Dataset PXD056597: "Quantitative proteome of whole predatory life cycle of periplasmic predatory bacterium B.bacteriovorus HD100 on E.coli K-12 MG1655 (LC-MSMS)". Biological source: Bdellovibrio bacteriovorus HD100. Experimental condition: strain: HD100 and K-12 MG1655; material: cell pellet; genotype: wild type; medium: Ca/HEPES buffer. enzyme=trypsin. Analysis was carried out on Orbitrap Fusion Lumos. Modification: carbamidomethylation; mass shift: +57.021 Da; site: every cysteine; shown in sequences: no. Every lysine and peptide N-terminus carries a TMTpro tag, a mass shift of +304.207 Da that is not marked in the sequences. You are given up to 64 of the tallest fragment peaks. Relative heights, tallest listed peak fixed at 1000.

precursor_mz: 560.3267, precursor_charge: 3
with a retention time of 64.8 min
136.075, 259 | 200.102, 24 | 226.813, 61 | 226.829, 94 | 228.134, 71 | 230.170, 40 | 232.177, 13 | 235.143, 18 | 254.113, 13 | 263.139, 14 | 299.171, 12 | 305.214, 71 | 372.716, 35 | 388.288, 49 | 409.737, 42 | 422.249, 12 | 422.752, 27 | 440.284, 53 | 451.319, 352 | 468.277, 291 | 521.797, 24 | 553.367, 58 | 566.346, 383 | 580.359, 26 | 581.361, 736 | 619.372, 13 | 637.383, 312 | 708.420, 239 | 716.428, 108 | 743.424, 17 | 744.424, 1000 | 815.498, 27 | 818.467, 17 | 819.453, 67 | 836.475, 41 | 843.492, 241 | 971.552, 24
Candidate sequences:
#1 YLYVQAADK 99%
Modifications: only the fixed ones | Mass error: -0.3 ppm | Matched intensity: 92% | Bond coverage: 8 of 8 | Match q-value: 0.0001 | Species: Bdellovibrio bacteriovorus | Order not shown by the fragments: none
Fragment assignments:
* 136.075 = immonium Y
* 200.102 = internal QA
* 228.134 = internal VQ
* 235.143 = internal YV-CO
* 263.139 = internal YV
* 299.171 = internal VQA
* 305.214 = tag ion
* 409.737 = y5-H2O++
* 440.284 = a1
* 451.319 = y1
* 468.277 = b1
* 553.367 = a2
* 566.346 = y2
* 581.361 = b2
* 619.372 = y3-H2O
* 637.383 = y3
* 708.420 = y4
* 716.428 = a3
* 744.424 = b3
* 815.498 = a4
* 818.467 = y5-H2O
* 819.453 = y5-NH3
* 836.475 = y5
* 843.492 = b4
* 971.552 = b5